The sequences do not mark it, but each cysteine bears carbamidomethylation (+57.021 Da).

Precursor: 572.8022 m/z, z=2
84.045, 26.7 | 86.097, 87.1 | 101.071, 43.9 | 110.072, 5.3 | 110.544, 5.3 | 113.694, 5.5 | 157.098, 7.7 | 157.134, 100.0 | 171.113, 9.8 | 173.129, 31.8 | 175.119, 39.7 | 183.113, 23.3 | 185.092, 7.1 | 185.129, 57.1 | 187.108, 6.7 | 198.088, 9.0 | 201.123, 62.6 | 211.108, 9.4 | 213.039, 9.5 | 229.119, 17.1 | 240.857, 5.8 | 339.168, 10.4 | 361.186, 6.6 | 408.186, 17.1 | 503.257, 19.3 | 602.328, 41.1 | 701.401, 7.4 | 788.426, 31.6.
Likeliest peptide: EVQSVVAAGER
Match confidence: 99%
Competing matches: -
Molecular formula: C47H81N15O18 | Precursor mass error: +1.3 ppm | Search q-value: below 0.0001 | Measured neutral mass: 1143.590 Da | Residues whose order the peaks leave open: E1-V2, G9-E10
Peak identities:
  175.12 y1+
  361.19 y3+
  503.26 y5+
  602.33 y6+
  701.40 y7+
  788.43 y8+
  229.12 b2+
  211.11 b2-H2O+
  339.17 b3-H2O+
  201.12 a2+
  84.05 imm E-H2O
  101.07 imm Q

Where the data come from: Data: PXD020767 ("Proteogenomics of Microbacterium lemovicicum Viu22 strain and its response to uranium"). Sample organism: Microbacterium sp. LEw-1055. Conditions of this sample: strain: Viu22. Protein cleavage by trypsin. MS/MS acquired on Q Exactive HF.